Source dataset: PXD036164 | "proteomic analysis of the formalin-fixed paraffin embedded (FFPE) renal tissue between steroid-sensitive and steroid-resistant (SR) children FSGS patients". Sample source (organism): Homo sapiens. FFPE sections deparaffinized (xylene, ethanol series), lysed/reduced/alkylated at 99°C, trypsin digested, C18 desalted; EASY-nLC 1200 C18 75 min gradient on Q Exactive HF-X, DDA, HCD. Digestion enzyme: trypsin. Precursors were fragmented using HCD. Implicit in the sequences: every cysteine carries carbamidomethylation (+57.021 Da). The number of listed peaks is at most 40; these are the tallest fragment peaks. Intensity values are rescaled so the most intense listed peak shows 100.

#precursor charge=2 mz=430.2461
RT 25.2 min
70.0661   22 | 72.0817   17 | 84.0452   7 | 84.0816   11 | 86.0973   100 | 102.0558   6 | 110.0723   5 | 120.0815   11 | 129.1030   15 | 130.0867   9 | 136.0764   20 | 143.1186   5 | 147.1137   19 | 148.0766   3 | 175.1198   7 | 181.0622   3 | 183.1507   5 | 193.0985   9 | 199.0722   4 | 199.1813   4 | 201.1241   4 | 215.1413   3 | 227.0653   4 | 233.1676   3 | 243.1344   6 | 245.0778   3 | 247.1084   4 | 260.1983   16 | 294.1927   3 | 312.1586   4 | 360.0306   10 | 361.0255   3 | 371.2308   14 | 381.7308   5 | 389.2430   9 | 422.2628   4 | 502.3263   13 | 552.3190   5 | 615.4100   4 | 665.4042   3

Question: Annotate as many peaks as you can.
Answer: 84.05 is imm. E-H2O, 84.08 is imm. K-NH3, 86.10 is imm. L/I, 102.06 is a1, 129.10 is y1-H2O, 130.09 is y1-NH3, 147.11 is y1, 215.14 is int IE-CO, 227.07 is b2-H2O, 243.13 is int IE, 245.08 is b2, 260.20 is y2, 371.23 is y3-H2O, 389.24 is y3, 502.33 is y4, 615.41 is y5

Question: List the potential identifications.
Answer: EDIIELK
Est. probability: 99%